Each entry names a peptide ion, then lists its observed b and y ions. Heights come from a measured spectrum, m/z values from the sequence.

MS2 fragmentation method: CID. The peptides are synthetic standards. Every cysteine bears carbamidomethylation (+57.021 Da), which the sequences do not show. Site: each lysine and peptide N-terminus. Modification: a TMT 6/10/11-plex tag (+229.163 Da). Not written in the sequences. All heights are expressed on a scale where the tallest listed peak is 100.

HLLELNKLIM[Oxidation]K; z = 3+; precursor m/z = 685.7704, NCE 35
367.229	33	b1
480.313	33	b2
636.395	33	y3
653.916	100	b7++
667.436	67	y7++
710.458	100	b8++
722.440	33	b4
767.000	100	b9++
788.499	67	y9++
845.041	67	y10++
949.567	100	b6

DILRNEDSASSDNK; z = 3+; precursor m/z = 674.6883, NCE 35
345.197	15	b1
346.692	2	y4++
364.237	8	b4++
376.276	7	y1
421.258	3	b5++
458.281	8	b2
485.780	19	b6++
490.319	57	y2
526.757	2	y8++
543.293	100	b7++
571.365	12	b3
586.809	7	b8++
605.346	11	y3
622.328	7	b9++
648.299	1	y10++
692.378	13	y4
709.360	6	b11++
726.350	2	y11++
727.466	2	b4
766.873	58	b12++
779.410	17	y5
782.892	4	y12++
823.895	3	b13++
839.434	14	y13++
841.509	1	b5
850.447	7	y6
937.479	58	y7
970.552	1	b6
1052.506	7	y8
1085.579	5	b7
1181.548	1	y9
1243.648	1	b9
1295.591	2	y10
1532.739	2	b12

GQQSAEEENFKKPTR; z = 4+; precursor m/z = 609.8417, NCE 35
287.192	5	b1
365.742	2	y4++
373.219	10	y3
412.273	5	y6+++
415.250	15	b2
493.301	77	y8+++
536.315	100	y9+++
543.309	20	b3
544.371	12	y5++
579.330	18	y10+++
603.009	8	y11+++
617.905	5	y6++
630.341	15	b4
632.019	10	y12+++
688.716	40	b12+++
701.378	15	b5
717.392	2	y14+++
730.477	15	y4
739.448	25	y8++
754.749	48	b14+++
803.969	35	y9++
830.421	27	b6
853.941	5	b11++
868.491	35	y10++
904.009	25	y11++
947.525	18	y12++
959.463	15	b7
1011.555	5	y13++
1088.506	10	b8

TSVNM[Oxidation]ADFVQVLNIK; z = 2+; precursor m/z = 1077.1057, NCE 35
331.218	6	b1
376.276	51	y1
418.250	9	b2
489.360	24	y2
517.318	21	b3
603.403	55	y3
631.361	20	b4
716.487	55	y4
761.929	4	y11++
778.397	9	b5
815.555	27	y5
818.950	3	y12++
849.434	13	b6
912.000	2	y14++
943.614	51	y6
964.461	78	b7
1042.682	24	y7
1111.529	21	b8
1189.751	100	y8
1210.598	28	b9
1304.778	21	y9
1338.656	18	b10
1375.815	22	y10
1437.724	26	b11
1522.850	7	y11
1550.809	20	b12
1636.893	12	y12
1664.852	11	b13
1735.961	3	y13
1777.936	20	b14
1822.993	7	y14